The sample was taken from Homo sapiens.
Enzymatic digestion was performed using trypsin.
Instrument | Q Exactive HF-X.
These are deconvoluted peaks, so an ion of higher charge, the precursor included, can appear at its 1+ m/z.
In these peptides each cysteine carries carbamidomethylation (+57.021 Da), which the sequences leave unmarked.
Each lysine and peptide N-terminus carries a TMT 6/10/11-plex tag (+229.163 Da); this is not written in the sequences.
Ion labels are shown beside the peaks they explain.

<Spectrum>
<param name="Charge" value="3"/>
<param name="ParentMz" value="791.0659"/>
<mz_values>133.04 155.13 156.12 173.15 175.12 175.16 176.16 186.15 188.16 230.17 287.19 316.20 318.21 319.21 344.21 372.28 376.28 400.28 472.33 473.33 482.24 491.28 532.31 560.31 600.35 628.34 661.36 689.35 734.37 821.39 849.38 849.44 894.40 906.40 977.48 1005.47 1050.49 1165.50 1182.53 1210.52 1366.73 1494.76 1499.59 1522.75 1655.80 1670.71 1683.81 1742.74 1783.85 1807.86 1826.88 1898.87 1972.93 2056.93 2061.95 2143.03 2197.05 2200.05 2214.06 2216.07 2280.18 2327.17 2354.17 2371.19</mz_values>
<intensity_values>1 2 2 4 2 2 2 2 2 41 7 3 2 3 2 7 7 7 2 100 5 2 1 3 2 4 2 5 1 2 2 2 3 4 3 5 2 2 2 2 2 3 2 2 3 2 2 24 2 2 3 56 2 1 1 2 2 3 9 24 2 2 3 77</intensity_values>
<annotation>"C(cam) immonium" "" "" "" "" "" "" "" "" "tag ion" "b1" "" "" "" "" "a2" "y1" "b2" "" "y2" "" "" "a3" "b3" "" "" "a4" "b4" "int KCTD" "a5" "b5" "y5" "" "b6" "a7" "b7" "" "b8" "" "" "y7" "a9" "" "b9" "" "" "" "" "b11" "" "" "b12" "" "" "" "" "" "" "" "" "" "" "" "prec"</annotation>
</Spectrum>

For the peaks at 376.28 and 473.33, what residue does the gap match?
The spacing comes out at 97.05. That corresponds to proline (P), residue mass 97.05.

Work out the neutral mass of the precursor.
The expression (m/z − 1.00728) × 3 evaluates to 2370.176 Da.

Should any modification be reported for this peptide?
No modifications to list.

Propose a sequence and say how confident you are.
  GICECGVCKCTDPK, 99%